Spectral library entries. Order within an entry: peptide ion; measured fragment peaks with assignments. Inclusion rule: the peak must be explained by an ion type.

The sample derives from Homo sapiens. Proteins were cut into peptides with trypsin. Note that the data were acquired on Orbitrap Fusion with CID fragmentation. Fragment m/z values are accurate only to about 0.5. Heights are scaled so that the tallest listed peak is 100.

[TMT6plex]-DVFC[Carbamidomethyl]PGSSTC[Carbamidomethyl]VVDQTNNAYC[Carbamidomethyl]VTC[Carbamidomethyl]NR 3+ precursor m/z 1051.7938
449.20 [23] <y3>
550.18 [62] <y4>
551.24 [13] <y4 iso1>
591.35 [23] <b3>
649.17 [16] <y5>
751.27 [88] <b4>
752.27 [26] <b4 iso1>
809.10 [100] <y6>
810.21 [38] <y6 iso1>
942.25 [31] <b15^2+>
972.10 [40] <y7>
973.14 [27] <y7 iso1>
1091.61 [88] <b18^2+>
1173.19 [20] <b19^2+>
1201.90 [21] <y21^2+>
1243.92 [11] <b20-H2O^2+>
1253.21 [14] <b20^2+>
1271.28 [20] <y10>
1272.24 [14] <y10 iso1>
1302.66 [22] <b21^2+>
1372.47 [12] <y11>
1439.47 [17] <b11>
1440.58 [14] <b11 iso1>
1538.68 [39] <b12>
1539.71 [28] <b12 iso1>
1615.68 [11] <y13>
P(correct): 99%

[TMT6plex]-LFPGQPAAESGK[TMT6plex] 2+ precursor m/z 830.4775
315.28 [14] <a1>
343.25 [44] <b1>
433.27 [8] <y2>
462.43 [15] <a2>
490.28 [74] <b2>
491.19 [9] <b2 iso1>
520.33 [20] <y3>
585.77 [8] <y10^2+>
644.29 [10] <b4>
649.33 [13] <y4>
659.38 [15] <y11^2+>
720.32 [12] <y5>
744.33 [14] <a5>
772.35 [63] <b5>
888.45 [100] <y7>
998.48 [18] <y8-H2O>
P(correct): 99%

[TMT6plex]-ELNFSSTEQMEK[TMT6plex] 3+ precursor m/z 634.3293
376.40 [44] <y1>
377.42 [4] <y1 iso1>
495.94 [18] <b7-H2O^2+>
505.38 [70] <y2>
506.42 [8] <y2 iso1>
541.28 [3] <y7^2+>
560.45 [55] <b8-H2O^2+>
569.55 [15] <b8^2+>
584.89 [3] <y8^2+>
586.36 [7] <b3>
698.96 [100] <b10^2+>
733.29 [11] <b4>
734.45 [4] <b4 iso1>
746.19 [3] <y4-H2O>
747.23 [4] <y4-NH3>
763.35 [20] <b11^2+>
764.28 [27] <y4>
765.44 [5] <y4 iso1>
820.28 [10] <b5>
821.31 [4] <b5 iso1>
893.23 [3] <y5>
907.50 [14] <b6>
1137.26 [8] <b8>
1138.34 [4] <b8 iso1>
P(correct): 99%

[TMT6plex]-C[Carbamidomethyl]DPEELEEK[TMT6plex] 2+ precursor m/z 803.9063
362.27 [5] <a1>
376.33 [9] <y1>
390.19 [9] <b1>
505.22 [85] <y2 or b2>
731.19 [6] <b4>
732.35 [2] <b4 iso1>
747.24 [10] <y4>
748.35 [2] <y4 iso1>
858.30 [2] <y5-H2O>
860.36 [10] <b5>
876.30 [8] <y5>
973.50 [5] <b6>
1102.22 [100] <b7 or y7>
1231.21 [8] <b8>
P(correct): 99%

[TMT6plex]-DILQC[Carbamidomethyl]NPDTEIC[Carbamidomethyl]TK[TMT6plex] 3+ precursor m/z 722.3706
376.24 [24] <y1>
477.35 [20] <y2>
571.43 [9] <b3>
596.93 [14] <y8^2+>
619.33 [5] <y3-H2O>
634.99 [16] <b9-H2O^2+>
637.35 [63] <y3>
638.38 [10] <y3 iso1>
643.99 [19] <b9^2+>
682.40 [6] <b4-NH3>
699.52 [100] <b4>
708.31 [32] <b10^2+>
750.66 [24] <y4>
755.85 [11] <b11-H2O^2+>
764.99 [52] <b11^2+>
844.87 [10] <b12^2+>
859.31 [8] <b5>
879.66 [20] <y5>
886.58 [4] <b13-H2O^2+>
895.47 [14] <b13^2+>
P(correct): 99%